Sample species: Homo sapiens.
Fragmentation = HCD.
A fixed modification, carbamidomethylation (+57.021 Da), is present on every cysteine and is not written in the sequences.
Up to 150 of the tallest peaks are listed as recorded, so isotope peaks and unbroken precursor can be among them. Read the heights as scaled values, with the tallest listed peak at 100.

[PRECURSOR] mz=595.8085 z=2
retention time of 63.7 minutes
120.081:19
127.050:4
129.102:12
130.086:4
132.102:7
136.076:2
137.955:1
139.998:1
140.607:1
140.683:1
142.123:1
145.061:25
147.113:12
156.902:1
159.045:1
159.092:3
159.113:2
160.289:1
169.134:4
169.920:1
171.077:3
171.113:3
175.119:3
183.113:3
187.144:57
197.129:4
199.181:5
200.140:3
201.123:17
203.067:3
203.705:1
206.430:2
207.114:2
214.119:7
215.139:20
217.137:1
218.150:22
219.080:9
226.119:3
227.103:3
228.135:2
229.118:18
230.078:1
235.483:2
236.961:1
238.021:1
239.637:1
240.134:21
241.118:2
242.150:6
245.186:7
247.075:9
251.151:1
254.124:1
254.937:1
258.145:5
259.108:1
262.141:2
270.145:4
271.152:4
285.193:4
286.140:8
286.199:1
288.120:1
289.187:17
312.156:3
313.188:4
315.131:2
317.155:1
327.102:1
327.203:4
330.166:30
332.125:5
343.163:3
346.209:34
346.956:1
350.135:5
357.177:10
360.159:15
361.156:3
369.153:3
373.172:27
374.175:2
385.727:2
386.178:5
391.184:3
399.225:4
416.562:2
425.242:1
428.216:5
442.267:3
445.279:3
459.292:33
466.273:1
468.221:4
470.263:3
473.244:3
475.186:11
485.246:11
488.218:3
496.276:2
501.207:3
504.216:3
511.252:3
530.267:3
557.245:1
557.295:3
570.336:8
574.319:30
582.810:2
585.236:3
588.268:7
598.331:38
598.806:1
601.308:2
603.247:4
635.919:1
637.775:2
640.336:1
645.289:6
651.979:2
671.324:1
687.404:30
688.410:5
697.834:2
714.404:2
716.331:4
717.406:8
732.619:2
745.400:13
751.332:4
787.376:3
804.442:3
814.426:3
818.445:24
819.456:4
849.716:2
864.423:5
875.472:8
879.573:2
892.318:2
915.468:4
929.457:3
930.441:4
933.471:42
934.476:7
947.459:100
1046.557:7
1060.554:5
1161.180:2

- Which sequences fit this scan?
  (carb)-TLDMLDLGAAK (0.99)

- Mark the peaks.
  147.113 (y1+); 218.150 (y2+); 289.187 (y3+); 346.209 (y4+); 459.292 (y5+); 574.319 (y6+); 687.404 (y7+); 818.445 (y8+); 933.471 (y9+); 1046.557 (y10+); 145.061 (b1+); 258.145 (b2+); 373.172 (b3+); 504.216 (b4+); 129.102 (y1-H2O+); 130.086 (y1-NH3+); 200.140 (y2-H2O+); 201.123 (y2-NH3+); 442.267 (y5-NH3+); 557.295 (y6-NH3+); 915.468 (y9-H2O+); 240.134 (b2-H2O+); 242.150 (int. LGA); 286.140 (int. DLG); 313.188 (int. LGAA); 357.177 (int. DLGA); 360.159 (int. LDM); 399.225 (int. LDLG); 473.244 (int. LDML); 475.186 (int. DMLD); 374.175 (b3+ iso1); 688.410 (y7+ iso1); 819.456 (y8+ iso1); 934.476 (y9+ iso1)

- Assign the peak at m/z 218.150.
  It is y2+ at m/z 218.150: the last 2 residues (AK), charge 1+.